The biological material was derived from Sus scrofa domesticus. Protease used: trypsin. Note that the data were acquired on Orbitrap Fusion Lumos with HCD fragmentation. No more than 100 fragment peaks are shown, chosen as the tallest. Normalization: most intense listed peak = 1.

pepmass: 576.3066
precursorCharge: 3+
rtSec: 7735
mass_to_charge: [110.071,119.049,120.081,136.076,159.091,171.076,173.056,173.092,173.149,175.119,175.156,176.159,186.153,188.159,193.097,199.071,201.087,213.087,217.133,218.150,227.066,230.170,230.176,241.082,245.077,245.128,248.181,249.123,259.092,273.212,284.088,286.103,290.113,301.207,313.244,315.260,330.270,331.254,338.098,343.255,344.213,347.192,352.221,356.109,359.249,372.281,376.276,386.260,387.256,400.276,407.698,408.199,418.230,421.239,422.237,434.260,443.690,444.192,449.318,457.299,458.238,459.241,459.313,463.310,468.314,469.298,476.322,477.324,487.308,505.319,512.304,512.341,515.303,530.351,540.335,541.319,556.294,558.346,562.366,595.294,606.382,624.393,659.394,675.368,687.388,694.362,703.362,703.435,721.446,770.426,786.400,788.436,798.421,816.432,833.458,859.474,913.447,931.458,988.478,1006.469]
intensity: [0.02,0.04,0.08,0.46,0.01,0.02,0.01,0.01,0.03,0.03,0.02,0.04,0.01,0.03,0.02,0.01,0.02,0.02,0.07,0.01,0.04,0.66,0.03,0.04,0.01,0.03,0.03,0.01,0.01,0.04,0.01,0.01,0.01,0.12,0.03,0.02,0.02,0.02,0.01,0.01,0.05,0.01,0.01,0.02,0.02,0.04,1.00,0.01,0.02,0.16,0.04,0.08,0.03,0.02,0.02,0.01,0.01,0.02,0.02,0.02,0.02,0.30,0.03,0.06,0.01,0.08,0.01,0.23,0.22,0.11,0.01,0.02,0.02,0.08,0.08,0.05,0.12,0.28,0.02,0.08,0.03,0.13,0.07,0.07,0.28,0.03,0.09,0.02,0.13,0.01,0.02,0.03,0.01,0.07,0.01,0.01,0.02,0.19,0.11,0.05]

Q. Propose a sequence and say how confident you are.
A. [TMT6plex]-NDPFTSDPFTK[TMT6plex]
Confidence: near certain, 99%

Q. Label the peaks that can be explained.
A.
120.081 → F immonium
230.170 → intact tag
344.213 → b1
352.221 → y4-18^2+
359.249 → y1-17
376.276 → y1
459.241 → b2
459.313 → y2-18
477.324 → y2
556.294 → b3
606.382 → y3-18
624.393 → y3
675.368 → a4
703.362 → b4
703.435 → y4-18
721.446 → y4
786.400 → b5-18
1006.469 → b7

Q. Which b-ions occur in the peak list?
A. b1, b2, b3, b4 and b7.

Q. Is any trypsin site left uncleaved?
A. No.

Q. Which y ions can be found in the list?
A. y1, y2, y3 and y4.

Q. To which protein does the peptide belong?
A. Epidermal growth factor receptor substrate 15-like 1 (EPS15L1, A0A8D2BXA4), residues 702 to 712; number of other genes with the same peptide: 5.